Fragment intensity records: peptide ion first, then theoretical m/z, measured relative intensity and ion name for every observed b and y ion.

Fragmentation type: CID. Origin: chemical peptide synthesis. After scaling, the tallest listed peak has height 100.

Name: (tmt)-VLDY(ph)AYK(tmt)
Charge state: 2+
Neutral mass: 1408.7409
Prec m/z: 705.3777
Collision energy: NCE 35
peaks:
329.239/33% "b1"
376.276/27% "y1"
442.323/19% "b2"
539.339/14% "y2"
541.262/4% "y6^2"
557.350/100% "b3"
610.376/9% "y3"
800.379/7% "b4"
853.406/91% "y4"
871.416/10% "b5"
968.433/32% "y5"
1034.480/19% "b6"
1081.517/66% "y6"

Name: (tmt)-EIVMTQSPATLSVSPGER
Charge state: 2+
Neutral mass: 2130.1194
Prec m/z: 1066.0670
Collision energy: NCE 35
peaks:
359.213/37% "b1"
458.236/18% "y4"
472.297/56% "b2"
473.254/8% "y9^2"
545.268/21% "y5"
571.365/69% "b3"
644.336/7% "y6"
702.406/51% "b4"
731.368/29% "y7"
803.453/30% "b5"
844.452/14% "y8"
931.512/41% "b6"
945.500/12% "y9"
1016.537/6% "y10"
1018.544/57% "b7"
1113.590/100% "y11"
1115.597/4% "b8"
1186.634/10% "b9"
1200.622/75% "y12"
1287.682/9% "b10"
1328.680/28% "y13"
1400.766/11% "b11"
1429.728/65% "y14"
1487.798/7% "b12"
1560.769/60% "y15"
1586.866/6% "b13"
1659.837/37% "y16"
1673.898/12% "b14"
1772.921/18% "y17"
1957.015/6% "b17"

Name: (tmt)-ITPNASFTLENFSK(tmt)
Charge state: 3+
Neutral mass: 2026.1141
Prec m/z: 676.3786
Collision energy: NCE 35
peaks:
343.254/2% "b1"
376.276/33% "y1"
427.234/6% "y5^2"
444.302/6% "b2"
463.308/100% "y2"
483.777/2% "y6^2"
534.300/4% "y7^2"
607.835/2% "y8^2"
610.376/29% "y3"
655.398/2% "b4"
686.869/2% "y10^2"
724.419/31% "y4"
726.435/10% "b5"
813.467/10% "b6"
853.462/18% "y5"
960.535/18% "b7"
966.546/4% "y6"
1061.583/10% "b8"
1174.667/4% "b9"

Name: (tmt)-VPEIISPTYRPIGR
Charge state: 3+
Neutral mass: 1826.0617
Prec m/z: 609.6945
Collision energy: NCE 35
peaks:
329.239/15% "b1"
442.277/7% "y4"
480.275/3% "y8^2"
523.791/4% "y9^2"
555.334/11% "b3"
580.333/2% "y10^2"
598.378/1% "y5"
636.875/12% "y11^2"
668.418/13% "b4"
693.403/4% "b10^2"
701.396/2% "y12^2"
741.930/2% "b11^2"
749.922/100% "y13^2"
761.442/1% "y6"
781.502/4% "b5"
798.472/2% "b12^2"
826.982/9% "b13^2"
868.534/4% "b6"
959.542/2% "y8"
1046.574/1% "y9"